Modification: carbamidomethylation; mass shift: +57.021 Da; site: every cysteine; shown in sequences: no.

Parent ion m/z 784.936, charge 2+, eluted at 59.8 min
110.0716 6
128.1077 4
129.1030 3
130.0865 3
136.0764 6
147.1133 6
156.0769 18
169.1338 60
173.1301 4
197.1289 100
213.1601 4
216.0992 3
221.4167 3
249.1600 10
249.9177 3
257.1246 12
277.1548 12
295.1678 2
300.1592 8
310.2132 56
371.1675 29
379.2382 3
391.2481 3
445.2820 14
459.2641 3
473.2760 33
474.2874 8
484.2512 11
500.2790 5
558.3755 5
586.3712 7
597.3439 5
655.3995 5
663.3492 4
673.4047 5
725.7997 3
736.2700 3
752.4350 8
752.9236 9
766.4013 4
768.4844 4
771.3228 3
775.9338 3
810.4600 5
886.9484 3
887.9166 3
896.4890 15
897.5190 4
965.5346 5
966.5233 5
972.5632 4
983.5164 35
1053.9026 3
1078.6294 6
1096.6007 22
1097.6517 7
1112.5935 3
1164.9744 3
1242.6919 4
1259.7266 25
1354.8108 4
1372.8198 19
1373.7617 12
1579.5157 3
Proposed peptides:
1. PVIYISIGEIINTH	near certain, 99%
Mods: none; Elemental formula: C73H117N17O21; Calculated mass: 1567.8610 Da; Intensity explained: 65%; Bond coverage: 9 of 13; Protein's organism: Homo sapiens
Fragment assignments:
110.0716  imm H
136.0764  imm Y
156.0769  y1
169.1338  a2
197.1289  b2
213.1601  internal VI
216.0992  internal NT
249.1600  internal IY-CO
257.1246  y2
277.1548  internal IY
310.2132  b3
371.1675  y3
445.2820  a4
473.2760  b4
484.2512  y4
775.9338  precursor-H2O²⁺
896.4890  y8
983.5164  y9
1096.6007  y10

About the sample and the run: The analysed material came from Homo sapiens. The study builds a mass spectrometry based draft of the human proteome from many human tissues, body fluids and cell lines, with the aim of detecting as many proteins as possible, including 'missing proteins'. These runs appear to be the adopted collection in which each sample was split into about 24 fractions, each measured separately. Note that fragmentation was by HCD.